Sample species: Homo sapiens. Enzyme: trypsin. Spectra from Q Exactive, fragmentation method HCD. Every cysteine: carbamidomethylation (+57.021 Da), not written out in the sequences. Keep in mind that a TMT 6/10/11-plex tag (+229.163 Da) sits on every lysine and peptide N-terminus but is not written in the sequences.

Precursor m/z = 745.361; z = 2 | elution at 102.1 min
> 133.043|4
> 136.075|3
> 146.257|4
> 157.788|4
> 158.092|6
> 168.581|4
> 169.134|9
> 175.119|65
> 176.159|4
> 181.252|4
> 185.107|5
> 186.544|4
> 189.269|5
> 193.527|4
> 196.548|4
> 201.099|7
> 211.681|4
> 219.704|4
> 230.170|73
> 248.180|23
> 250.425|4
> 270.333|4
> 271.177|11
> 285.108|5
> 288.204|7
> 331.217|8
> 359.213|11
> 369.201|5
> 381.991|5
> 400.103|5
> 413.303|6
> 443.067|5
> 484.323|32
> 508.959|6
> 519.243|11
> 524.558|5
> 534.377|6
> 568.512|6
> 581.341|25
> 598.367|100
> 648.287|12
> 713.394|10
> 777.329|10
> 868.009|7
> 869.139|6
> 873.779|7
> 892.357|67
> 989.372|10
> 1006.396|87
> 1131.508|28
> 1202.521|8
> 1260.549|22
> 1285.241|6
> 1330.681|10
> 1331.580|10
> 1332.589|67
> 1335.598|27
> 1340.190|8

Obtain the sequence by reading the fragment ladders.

The 2+ precursor at m/z 745.361 corresponds to a neutral mass of 1488.707 Da.

Stepping through the y ions from the C-terminus, beginning from water plus a proton (19.018):
y1 175.119: +156.101 = R
y2 288.204: +113.085 = L/I
y4 484.323: +196.119 = a gap that fits P + V (order open)
y5 598.367: +114.044 = N
y6 713.394: +115.027 = D
y(n) 1131.508: +418.114 = unidentified residues
Delta (MH+ - last y): 358.21 = E with the terminal +229.16

b series, read from the N-terminus, starting from a proton (1.007):
b1 359.213: +358.206 = E with the terminal +229.16
b2 519.243: +160.030 = C(+57.02)
b3 648.287: +129.044 = E
b4 777.329: +129.042 = E
b5 892.357: +115.028 = D
b6 1006.396: +114.039 = N
b8 1202.521: +196.125 = a gap that fits P + V (order open)
How far from the last b ion to MH+ minus water? 269.18 = a gap that fits L/I + R (order open)

Sequence with mass gaps: ECEEDN<gap 196.125>LR. Leu and Ile weigh the same, so both are written L.

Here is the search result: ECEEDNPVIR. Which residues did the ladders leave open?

PV weighs 196.121, for the gap of 196.125.
Peptide mass: 1488.708 Da (calculated).

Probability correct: 0.99
Annotated peaks: 175.119 is y1 +R, 288.204 is y2 +I, 484.323 is y4 +PV, 598.367 is y5 +N, 713.394 is y6 +D, 1131.508 is y9 +CEE, 359.213 is b1 +E, 519.243 is b2 +C, 648.287 is b3 +E, 777.329 is b4 +E, 892.357 is b5 +D, 1006.396 is b6 +N, 1202.521 is b8 +PV, 158.092 is y1-NH3, 271.177 is y2-NH3, 581.341 is y5-NH3, 989.372 is b6-NH3, 331.217 is a1, 133.043 is imm. C(cam), 230.170 is tag ion